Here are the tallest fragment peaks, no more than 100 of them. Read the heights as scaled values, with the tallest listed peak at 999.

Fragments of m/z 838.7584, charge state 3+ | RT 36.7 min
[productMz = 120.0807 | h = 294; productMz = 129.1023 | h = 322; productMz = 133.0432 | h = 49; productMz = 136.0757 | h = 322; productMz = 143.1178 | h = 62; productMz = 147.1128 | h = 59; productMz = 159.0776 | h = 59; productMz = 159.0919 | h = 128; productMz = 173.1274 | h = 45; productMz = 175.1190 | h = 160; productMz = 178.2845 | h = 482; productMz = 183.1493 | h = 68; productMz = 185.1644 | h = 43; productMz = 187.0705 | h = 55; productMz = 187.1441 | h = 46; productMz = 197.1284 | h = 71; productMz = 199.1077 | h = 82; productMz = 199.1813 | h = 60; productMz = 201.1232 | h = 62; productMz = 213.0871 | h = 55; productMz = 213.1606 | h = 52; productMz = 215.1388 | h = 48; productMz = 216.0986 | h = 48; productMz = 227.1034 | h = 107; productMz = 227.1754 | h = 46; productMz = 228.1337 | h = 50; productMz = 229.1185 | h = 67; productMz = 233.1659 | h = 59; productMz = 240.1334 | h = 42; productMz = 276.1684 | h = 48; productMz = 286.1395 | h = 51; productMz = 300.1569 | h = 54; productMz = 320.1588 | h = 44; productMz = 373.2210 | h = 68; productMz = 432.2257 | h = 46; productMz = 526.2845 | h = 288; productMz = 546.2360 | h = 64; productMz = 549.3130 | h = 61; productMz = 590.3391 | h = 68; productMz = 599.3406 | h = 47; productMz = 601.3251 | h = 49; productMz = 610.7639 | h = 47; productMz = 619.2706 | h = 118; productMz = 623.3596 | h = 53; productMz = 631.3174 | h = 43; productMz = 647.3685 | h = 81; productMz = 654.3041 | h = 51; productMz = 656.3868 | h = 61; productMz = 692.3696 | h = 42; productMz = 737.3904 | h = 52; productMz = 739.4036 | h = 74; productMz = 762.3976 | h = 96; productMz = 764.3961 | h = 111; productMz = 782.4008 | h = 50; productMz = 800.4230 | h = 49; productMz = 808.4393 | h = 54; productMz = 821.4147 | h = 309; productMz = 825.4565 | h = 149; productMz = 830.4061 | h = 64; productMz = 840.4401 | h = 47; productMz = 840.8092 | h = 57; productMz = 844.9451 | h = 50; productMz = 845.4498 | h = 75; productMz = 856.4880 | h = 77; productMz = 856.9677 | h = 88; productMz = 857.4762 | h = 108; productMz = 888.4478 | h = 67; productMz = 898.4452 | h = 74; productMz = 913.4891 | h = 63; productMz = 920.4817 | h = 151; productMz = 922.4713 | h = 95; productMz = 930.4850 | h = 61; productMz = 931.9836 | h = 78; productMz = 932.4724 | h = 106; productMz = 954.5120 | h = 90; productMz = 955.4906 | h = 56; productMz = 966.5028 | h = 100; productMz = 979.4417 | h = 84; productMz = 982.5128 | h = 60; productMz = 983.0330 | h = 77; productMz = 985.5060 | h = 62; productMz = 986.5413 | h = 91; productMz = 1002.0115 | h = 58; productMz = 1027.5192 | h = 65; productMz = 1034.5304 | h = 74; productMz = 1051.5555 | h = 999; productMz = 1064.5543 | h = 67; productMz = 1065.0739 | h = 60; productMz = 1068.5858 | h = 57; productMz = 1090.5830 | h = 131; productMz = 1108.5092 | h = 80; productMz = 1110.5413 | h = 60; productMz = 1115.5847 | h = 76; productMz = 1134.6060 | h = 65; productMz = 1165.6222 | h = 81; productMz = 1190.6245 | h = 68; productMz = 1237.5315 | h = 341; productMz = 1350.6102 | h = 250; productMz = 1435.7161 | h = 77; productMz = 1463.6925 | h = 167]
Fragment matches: 175.1190: y1 +R, 549.3130: y4 +NFI, 825.4565: y6 +YL, 954.5120: y7 +E, 1051.5555: y8 +P, 526.2845: y8^2+, 647.3685: b5, 762.3976: b6 +D, 979.4417: b8 +NC, 1108.5092: b9 +E, 1237.5315: b10 +E, 619.2706: b10^2+, 1350.6102: b11 +L, 1463.6925: b12 +I, 808.4393: y6-NH3, 1034.5304: y8-NH3, 120.0807: b2-NH3^2+, 546.2360: b9-NH3^2+, 610.7639: b10-NH3^2+, 136.0757: immonium Y
What it could be:
1) RVFIMDNCEELIPEYLNFIR | firm
Calculated monoisotopic mass: 2513.2447 Da
Precursor error: +3.5 ppm
Organism: Mus musculus
Neutral mass: 2513.253 Da

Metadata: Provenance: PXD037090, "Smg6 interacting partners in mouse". The sample was obtained from Mus musculus. The study asks how the NMD endonuclease SMG6 acts in male germ cells and whether it links to the chromatoid body and the piRNA pathway. Testis lysates from adult mice were immunoprecipitated with anti-SMG6, anti-SMG7 or rabbit IgG control, and the bound proteins were identified by mass spectrometry. Cleavage enzyme: trypsin. Mass spectrometer LTQ Orbitrap Elite, fragmentation HCD.